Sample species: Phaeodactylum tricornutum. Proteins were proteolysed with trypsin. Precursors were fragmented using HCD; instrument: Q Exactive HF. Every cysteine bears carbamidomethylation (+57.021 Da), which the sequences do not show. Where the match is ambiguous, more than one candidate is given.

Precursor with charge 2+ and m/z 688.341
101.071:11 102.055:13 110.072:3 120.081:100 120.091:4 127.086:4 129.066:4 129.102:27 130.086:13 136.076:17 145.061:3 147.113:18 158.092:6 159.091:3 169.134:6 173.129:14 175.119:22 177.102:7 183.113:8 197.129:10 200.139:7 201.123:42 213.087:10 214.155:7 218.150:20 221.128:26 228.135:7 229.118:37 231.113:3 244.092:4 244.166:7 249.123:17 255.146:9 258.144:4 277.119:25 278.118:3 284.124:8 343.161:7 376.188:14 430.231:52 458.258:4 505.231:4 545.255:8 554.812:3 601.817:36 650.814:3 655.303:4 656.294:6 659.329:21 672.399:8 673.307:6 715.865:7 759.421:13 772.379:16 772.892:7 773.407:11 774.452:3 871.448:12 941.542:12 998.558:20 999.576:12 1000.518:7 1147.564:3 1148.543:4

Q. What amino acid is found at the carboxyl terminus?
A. Lysine, written K.

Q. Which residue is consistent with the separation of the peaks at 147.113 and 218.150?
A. Spacing 71.037 -> alanine (A), residue mass 71.037.

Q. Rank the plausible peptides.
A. VEFEVVQDPDAK, probability 99%

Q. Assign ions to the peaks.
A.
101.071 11 Q immonium
102.055 13 E immonium
110.072 3 unassigned
120.081 100 F immonium
120.091 4 unassigned
127.086 4 unassigned
129.066 4 unassigned
129.102 27 y1-H2O
130.086 13 y1-NH3
136.076 17 unassigned
145.061 3 unassigned
147.113 18 y1
158.092 6 unassigned
159.091 3 unassigned
169.134 6 unassigned
173.129 14 unassigned
175.119 22 unassigned
177.102 7 unassigned
183.113 8 unassigned
197.129 10 unassigned
200.139 7 y2-H2O
201.123 42 a2
213.087 10 internal-DP
214.155 7 unassigned
218.150 20 y2
221.128 26 unassigned
228.135 7 internal-VQ
229.118 37 b2
231.113 3 unassigned
244.092 4 internal-QD
244.166 7 unassigned
249.123 17 internal-EF-CO
255.146 9 unassigned
258.144 4 unassigned
277.119 25 internal-EF
278.118 3 unassigned
284.124 8 internal-PDA
343.161 7 internal-VQD
376.188 14 b3
430.231 52 y4
458.258 4 unassigned
505.231 4 b4
545.255 8 y5
554.812 3 unassigned
601.817 36 unassigned
650.814 3 unassigned
655.303 4 y6-H2O
656.294 6 y6-NH3
659.329 21 unassigned
672.399 8 unassigned
673.307 6 y6
715.865 7 unassigned
759.421 13 unassigned
772.379 16 y7
772.892 7 unassigned
773.407 11 unassigned
774.452 3 unassigned
871.448 12 y8
941.542 12 unassigned
998.558 20 unassigned
999.576 12 unassigned
1000.518 7 unassigned
1147.564 3 y10
1148.543 4 unassigned

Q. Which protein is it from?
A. Sec1-like protein (PTTT1_LOCUS5415, A0A8J9SEQ2), residues 67 to 78.

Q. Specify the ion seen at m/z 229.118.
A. For m/z 229.118, the assignment is b2: the first 2 residues (VE), charge 1+.

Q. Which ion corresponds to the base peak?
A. Peak at m/z 120.081, assigned F immonium: the immonium ion of phenylalanine.

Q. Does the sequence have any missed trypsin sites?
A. Zero missed sites.